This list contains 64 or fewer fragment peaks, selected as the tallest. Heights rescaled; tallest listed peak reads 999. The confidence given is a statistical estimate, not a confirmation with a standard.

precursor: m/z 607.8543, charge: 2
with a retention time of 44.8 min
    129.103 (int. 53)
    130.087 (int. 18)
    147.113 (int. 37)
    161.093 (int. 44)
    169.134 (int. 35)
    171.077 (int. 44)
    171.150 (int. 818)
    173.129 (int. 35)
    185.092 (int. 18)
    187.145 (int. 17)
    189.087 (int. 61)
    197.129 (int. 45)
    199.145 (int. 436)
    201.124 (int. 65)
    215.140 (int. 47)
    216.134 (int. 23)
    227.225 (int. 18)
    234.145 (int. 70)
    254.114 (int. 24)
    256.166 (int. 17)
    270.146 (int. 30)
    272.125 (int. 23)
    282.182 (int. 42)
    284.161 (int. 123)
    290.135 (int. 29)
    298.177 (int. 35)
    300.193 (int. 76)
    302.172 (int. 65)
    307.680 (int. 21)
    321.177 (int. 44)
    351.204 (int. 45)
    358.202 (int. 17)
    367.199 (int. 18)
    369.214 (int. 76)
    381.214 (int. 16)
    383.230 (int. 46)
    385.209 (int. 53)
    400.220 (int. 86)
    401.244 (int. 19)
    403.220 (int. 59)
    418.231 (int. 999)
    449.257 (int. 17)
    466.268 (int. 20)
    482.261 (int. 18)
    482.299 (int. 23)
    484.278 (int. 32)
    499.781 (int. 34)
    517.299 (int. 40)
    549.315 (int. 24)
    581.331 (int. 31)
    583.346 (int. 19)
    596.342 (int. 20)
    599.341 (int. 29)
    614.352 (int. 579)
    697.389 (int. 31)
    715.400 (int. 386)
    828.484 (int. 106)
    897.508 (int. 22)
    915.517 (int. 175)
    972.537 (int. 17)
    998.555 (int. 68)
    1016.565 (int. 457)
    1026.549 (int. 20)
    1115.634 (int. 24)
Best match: VVTSLTPVPSSK
Estimated confidence: 0.99
Modified residues: none; Elemental formula: C54H95N13O18; Theoretical neutral mass: 1213.6918 Da; Mass error: +1.8 ppm; Intensity explained: 93%; Precursor neutral mass: 1213.694 Da; Stretches of unproven order: none
Fragment assignments:
    129.103 (int. 53) = y(1)-H2O
    130.087 (int. 18) = y(1)-NH3
    147.113 (int. 37) = y(1)
    161.093 (int. 44) = internal TS-CO
    169.134 (int. 35) = internal PV-CO
    171.077 (int. 44) = internal TS-H2O
    171.150 (int. 818) = a(2)
    173.129 (int. 35) = internal VT-CO
    185.092 (int. 18) = internal PS
    187.145 (int. 17) = internal LT-CO
    189.087 (int. 61) = internal TS
    197.129 (int. 45) = internal PV
    199.145 (int. 436) = b(2)
    201.124 (int. 65) = internal VT
    215.140 (int. 47) = internal LT
    216.134 (int. 23) = y(2)-H2O
    227.225 (int. 18) = ?
    234.145 (int. 70) = y(2)
    254.114 (int. 24) = internal PSS-H2O
    256.166 (int. 17) = ?
    270.146 (int. 30) = ?
    272.125 (int. 23) = internal PSS
    282.182 (int. 42) = b(3)-H2O
    284.161 (int. 123) = internal VPS
    290.135 (int. 29) = ?
    298.177 (int. 35) = internal TPV
    300.193 (int. 76) = b(3)
    302.172 (int. 65) = internal TSL
    307.680 (int. 21) = y(6)²⁺
    321.177 (int. 44) = y(3)
    351.204 (int. 45) = ?
    358.202 (int. 17) = y(7)²⁺
    367.199 (int. 18) = ?
    369.214 (int. 76) = b(4)-H2O
    381.214 (int. 16) = internal PVPS
    383.230 (int. 46) = ?
    385.209 (int. 53) = ?
    400.220 (int. 86) = y(4)-H2O
    401.244 (int. 19) = internal VTSL
    403.220 (int. 59) = internal TSLT
    418.231 (int. 999) = y(4)
    449.257 (int. 17) = y(9)-H2O²⁺
    466.268 (int. 20) = ?
    482.261 (int. 18) = ?
    482.299 (int. 23) = b(5)-H2O
    484.278 (int. 32) = ?
    499.781 (int. 34) = y(10)-H2O²⁺
    517.299 (int. 40) = y(5)
    549.315 (int. 24) = y(11)-H2O²⁺
    581.331 (int. 31) = ?
    583.346 (int. 19) = b(6)-H2O
    596.342 (int. 20) = y(6)-H2O
    599.341 (int. 29) = parent-NH3²⁺
    614.352 (int. 579) = y(6)
    697.389 (int. 31) = y(7)-H2O
    715.400 (int. 386) = y(7)
    828.484 (int. 106) = y(8)
    897.508 (int. 22) = y(9)-H2O
    915.517 (int. 175) = y(9)
    972.537 (int. 17) = ?
    998.555 (int. 68) = y(10)-H2O
    1016.565 (int. 457) = y(10)
    1026.549 (int. 20) = ?
    1115.634 (int. 24) = y(11)

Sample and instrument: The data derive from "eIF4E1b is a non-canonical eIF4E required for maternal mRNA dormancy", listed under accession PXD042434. Sample origin: Danio rerio. Digestion: trypsin. Fragmented using HCD.